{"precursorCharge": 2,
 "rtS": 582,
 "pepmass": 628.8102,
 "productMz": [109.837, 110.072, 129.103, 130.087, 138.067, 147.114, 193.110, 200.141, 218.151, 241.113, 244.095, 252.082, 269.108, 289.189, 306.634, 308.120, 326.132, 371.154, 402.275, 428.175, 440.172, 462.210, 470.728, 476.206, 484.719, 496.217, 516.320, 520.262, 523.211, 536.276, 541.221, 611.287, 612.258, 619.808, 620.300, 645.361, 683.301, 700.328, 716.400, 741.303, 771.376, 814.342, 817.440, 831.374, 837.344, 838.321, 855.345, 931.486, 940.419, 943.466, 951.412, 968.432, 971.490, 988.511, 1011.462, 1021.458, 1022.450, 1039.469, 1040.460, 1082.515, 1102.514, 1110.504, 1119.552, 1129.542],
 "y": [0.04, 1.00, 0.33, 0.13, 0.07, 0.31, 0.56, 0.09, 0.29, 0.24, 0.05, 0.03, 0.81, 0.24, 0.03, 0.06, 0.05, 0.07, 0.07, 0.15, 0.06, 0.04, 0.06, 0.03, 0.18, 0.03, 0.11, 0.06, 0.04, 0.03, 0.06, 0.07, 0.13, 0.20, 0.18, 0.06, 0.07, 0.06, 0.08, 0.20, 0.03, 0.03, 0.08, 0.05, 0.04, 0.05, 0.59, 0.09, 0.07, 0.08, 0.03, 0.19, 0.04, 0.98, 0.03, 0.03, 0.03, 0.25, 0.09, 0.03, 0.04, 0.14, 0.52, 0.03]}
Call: HMGNTAENIAAK (prob. 99%)
Error: +6.3 ppm | Intensity explained: 84% | Protein: Acetyl-CoA acetyltransferase (SAMN02745219_02855, A0A1M6KEG7) | Protein positions: 121-132 | Neutral mass: 1255.606 Da | Specificity: one end was not made by the enzyme | Order taken from the database: none
Fragment assignments: 110.072 (Imm-H), 129.103 (y(1)-H2O), 130.087 (y(1)-NH3), 147.114 (y(1)), 200.141 (y(2)-H2O), 218.151 (y(2)), 241.113 (a(2)), 244.095 (internal EN), 269.108 (b(2)), 289.189 (y(3)), 306.634 (b(6)++), 308.120 (b(3)-H2O), 326.132 (b(3)), 371.154 (b(7)++), 402.275 (y(4)), 428.175 (b(8)++), 440.172 (b(4)), 476.206 (b(9)-NH3++), 484.719 (b(9)++), 516.320 (y(5)), 523.211 (b(5)-H2O), 541.221 (b(5)), 612.258 (b(6)), 619.808 (parent-H2O++), 620.300 (parent-NH3++), 645.361 (y(6)), 716.400 (y(7)), 741.303 (b(7)), 817.440 (y(8)), 837.344 (b(8)-H2O), 838.321 (b(8)-NH3), 855.345 (b(8)), 931.486 (y(9)), 951.412 (b(9)-NH3), 968.432 (b(9)), 971.490 (y(10)-NH3), 988.511 (y(10)), 1021.458 (b(10)-H2O), 1022.450 (b(10)-NH3), 1039.469 (b(10)), 1082.515 (a(11)), 1110.504 (b(11)), 1119.552 (y(11))

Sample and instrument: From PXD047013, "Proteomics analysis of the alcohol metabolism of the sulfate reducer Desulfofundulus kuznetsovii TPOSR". The sample comes from Desulfofundulus sp. TPOSR. Experimental condition: strain: TPOSR (DSM 110707); genome: GCF_011393055.1; material: cells; treatment: methanol (20 mM) as electron donor; time: mid-exponential phase. Peptides were generated by digestion with trypsin. Spectra were recorded on Orbitrap Exploris 480 using HCD fragmentation.